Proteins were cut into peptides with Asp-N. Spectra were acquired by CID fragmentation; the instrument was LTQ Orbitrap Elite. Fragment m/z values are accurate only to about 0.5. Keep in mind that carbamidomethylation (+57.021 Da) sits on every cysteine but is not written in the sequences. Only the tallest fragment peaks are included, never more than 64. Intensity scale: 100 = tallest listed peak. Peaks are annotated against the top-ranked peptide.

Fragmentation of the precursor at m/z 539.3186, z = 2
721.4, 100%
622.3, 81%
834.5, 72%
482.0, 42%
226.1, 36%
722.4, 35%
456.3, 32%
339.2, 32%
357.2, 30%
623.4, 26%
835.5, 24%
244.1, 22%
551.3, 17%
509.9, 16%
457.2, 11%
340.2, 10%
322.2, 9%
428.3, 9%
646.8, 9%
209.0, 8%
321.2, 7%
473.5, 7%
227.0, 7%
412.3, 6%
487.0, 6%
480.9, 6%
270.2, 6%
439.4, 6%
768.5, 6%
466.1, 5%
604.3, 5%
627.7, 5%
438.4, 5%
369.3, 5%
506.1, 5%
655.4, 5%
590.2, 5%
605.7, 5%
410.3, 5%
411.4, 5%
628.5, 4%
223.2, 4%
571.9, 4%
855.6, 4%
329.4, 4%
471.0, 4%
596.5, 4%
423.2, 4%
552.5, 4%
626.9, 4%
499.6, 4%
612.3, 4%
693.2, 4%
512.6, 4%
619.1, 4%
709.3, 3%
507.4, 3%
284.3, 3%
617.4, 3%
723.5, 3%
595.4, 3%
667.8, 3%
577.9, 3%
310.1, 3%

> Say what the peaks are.
223.2 -> y2 +GF, 310.1 -> y3 +S, 423.2 -> y4 +L, 551.3 -> y5 +K, 622.3 -> y6 +A, 721.4 -> y7 +V, 834.5 -> y8 +L, 482.0 -> y9++ +K, 244.1 -> b2 +DK, 357.2 -> b3 +L, 456.3 -> b4 +V, 655.4 -> b6 +AK, 768.5 -> b7 +L, 855.6 -> b8 +S, 604.3 -> y6-H2O, 226.1 -> b2-H2O, 339.2 -> b3-H2O, 428.3 -> a4, 457.2 -> b4 isotope, 552.5 -> y5 isotope, 623.4 -> y6 isotope, 722.4 -> y7 isotope, 835.5 -> y8 isotope

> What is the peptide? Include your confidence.
DKLVAKLSGF (99%)

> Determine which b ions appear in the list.
b2, b3, b4, b6, b7 and b8.

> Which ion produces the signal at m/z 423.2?
The peak at m/z 423.2 comes from y4, that is, the last 4 residues (LSGF), charge 1+.

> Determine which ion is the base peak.
The annotation at m/z 721.4 is y7, which stands for the last 7 residues (VAKLSGF), charge 1+.

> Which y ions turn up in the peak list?
y2, y3, y4, y5, y6, y7, y8 and y9.